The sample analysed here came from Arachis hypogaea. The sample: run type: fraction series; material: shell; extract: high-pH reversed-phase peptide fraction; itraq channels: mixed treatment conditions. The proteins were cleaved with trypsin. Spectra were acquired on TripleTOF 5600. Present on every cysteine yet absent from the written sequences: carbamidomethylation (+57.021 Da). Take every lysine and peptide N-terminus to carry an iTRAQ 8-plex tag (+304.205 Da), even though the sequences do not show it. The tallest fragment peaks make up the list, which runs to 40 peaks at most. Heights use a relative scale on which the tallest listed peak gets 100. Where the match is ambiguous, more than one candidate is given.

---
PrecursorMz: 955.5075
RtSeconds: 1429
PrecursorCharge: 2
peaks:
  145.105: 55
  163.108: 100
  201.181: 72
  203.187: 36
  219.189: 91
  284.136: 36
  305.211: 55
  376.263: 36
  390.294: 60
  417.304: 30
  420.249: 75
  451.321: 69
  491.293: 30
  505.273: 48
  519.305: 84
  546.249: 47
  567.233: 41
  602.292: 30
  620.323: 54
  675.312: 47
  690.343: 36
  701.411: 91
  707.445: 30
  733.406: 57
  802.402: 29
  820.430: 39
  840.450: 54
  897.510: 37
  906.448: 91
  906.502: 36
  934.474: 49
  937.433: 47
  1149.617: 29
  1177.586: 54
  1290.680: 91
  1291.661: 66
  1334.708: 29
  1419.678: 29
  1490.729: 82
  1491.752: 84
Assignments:
* 505.273 = y(5)
* 1177.586 = y(13)
* 1290.680 = y(14) +L
* 1490.729 = y(16) +AE
* 620.323 = b(3) +DAE
* 733.406 = b(4) +L
* 820.430 = b(5) +S
* 934.474 = b(7) +GG
* 305.211 = intact tag
Leading candidate: DAELSGGLSEAASAATR
Reliability: probable, 90%
Modifications: only the fixed ones
Mass error: +16.2 ppm
Cleavages seen: 6 of 16
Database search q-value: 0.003
Order not shown by the fragments: A2-E3, L8-A12, S13-R17